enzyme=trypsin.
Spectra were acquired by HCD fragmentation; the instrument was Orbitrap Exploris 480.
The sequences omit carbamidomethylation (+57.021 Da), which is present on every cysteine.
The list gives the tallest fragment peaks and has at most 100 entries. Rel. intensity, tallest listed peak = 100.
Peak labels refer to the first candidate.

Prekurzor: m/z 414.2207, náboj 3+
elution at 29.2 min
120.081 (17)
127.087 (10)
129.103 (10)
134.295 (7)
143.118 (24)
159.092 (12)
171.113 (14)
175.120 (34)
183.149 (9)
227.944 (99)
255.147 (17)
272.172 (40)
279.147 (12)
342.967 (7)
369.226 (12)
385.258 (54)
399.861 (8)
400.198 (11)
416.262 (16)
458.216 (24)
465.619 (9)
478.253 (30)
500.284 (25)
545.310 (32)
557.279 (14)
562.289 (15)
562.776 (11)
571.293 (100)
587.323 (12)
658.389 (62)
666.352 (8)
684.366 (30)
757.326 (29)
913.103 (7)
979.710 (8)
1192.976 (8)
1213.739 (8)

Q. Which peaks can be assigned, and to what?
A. 175.120 y1 +R, 272.172 y2 +P, 385.258 y3 +L, 500.284 y4 +D, 587.323 y5 +S, 684.366 y6 +P, 400.198 y7^2 +D, 478.253 y8^2 +R, 571.293 y9^2 +W, 557.279 b4, 279.147 b4^2, 255.147 y2-NH3, 666.352 y6-H2O, 562.289 y9-H2O^2, 562.776 y9-NH3^2, 458.216 int WRD, 159.092 immonium W

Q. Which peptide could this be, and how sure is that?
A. VWRDPSDLPR [0.99]

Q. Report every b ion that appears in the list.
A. b4.

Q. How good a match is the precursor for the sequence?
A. The theoretical value, m/z 414.2193, yields a relative error of +3.4 ppm.